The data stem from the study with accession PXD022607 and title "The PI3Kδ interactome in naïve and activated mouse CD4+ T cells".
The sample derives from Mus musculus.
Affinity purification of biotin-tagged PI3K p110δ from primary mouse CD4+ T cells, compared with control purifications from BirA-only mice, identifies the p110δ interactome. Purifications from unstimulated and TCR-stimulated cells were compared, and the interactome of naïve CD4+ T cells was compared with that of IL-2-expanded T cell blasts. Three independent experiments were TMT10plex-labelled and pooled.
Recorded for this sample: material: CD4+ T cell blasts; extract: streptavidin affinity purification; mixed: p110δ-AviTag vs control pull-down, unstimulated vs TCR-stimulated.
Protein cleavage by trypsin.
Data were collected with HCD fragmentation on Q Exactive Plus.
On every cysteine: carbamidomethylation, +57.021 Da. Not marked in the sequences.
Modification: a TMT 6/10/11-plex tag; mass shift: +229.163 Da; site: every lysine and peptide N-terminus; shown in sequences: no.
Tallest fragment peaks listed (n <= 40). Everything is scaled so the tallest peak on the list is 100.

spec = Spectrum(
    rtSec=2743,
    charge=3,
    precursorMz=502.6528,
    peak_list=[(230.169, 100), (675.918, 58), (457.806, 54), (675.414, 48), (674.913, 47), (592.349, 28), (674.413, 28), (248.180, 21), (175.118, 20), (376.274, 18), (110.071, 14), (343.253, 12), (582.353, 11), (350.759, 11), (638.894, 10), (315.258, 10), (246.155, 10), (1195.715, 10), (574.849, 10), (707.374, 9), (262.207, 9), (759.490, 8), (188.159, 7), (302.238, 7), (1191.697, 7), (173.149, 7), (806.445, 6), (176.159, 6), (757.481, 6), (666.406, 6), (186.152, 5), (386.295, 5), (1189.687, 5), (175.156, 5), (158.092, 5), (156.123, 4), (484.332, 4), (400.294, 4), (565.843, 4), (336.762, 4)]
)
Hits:
* IKVDSEK (0.99)
Modifications: only the fixed ones
Elemental formula: C59[13C]12H123N12[15N]3O19
Calculated mass: 1504.9433 Da
Precursor error: -4.5 ppm
Intensity explained: 42%
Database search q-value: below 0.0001
Protein: Transcriptional regulator ATRX (Atrx, Q61687)
Residues: 297-303
Species: Mus musculus
Precursor neutral mass: 1504.937 Da
Assignments: [(230.169, "tag ion"), (457.806, "b4(2+)"), (592.349, "y3"), (376.274, "y1"), (343.253, "b1"), (582.353, "y6(2+)"), (350.759, "b2(2+)"), (315.258, "a1"), (707.374, "y4"), (806.445, "y5"), (400.294, "b3(2+)"), (565.843, "b6(2+)")]